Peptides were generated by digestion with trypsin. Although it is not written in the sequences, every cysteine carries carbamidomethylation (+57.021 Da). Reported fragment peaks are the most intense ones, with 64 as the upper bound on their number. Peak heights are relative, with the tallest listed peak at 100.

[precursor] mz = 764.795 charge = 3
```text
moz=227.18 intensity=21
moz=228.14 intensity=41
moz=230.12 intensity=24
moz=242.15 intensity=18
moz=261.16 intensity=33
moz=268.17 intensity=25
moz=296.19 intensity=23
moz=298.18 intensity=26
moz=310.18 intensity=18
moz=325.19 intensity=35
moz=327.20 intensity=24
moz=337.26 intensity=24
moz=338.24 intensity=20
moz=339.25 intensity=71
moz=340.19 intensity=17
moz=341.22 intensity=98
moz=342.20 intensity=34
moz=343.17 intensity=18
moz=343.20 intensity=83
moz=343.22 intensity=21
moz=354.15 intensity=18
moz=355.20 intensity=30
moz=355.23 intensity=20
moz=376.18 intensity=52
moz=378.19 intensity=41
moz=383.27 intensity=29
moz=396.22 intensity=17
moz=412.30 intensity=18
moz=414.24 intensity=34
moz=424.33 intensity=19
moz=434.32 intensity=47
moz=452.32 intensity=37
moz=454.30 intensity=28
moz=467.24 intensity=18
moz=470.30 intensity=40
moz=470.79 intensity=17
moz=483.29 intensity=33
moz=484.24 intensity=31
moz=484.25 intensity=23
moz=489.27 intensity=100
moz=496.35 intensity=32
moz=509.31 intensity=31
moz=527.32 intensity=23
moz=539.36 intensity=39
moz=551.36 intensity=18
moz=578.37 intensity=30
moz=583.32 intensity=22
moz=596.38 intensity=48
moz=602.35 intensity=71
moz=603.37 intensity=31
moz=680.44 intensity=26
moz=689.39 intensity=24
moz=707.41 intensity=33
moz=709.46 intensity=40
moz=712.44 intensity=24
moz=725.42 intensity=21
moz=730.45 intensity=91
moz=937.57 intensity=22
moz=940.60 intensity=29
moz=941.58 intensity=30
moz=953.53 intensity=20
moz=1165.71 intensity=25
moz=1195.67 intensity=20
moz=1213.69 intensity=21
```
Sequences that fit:
#1 AITQLILNLVEGSPIKLIDGGK: 90%
Theoretical neutral mass: 2291.3464 Da | Bonds covered: 9 of 21 | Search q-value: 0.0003 | Residues whose order the peaks leave open: A1-Q4, I6-V10, E11-S13, P14-I15, G20-K22
Peak assignments: 261.16 -> y3; 268.17 -> b3-18; 298.18 -> SPI internal; 325.19 -> ITQ-18 internal; 327.20 -> NLV internal; 341.22 -> ILN internal; 342.20 -> LVE internal; 343.17 -> IDGG internal; 343.20 -> ITQ internal; 355.20 -> GSPI internal; 355.23 -> QLI internal; 376.18 -> y4; 396.22 -> b4-18; 414.24 -> b4; 452.32 -> PIKL internal; 454.30 -> LILN internal; 470.30 -> KLID internal; 470.79 -> y9^2; 489.27 -> y5; 509.31 -> b5-18; 527.32 -> b5; 602.35 -> y6; 680.44 -> PIKLID internal; 712.44 -> y7-18; 730.45 -> y7; 940.60 -> y9; 1195.67 -> y12-18; 1213.69 -> y12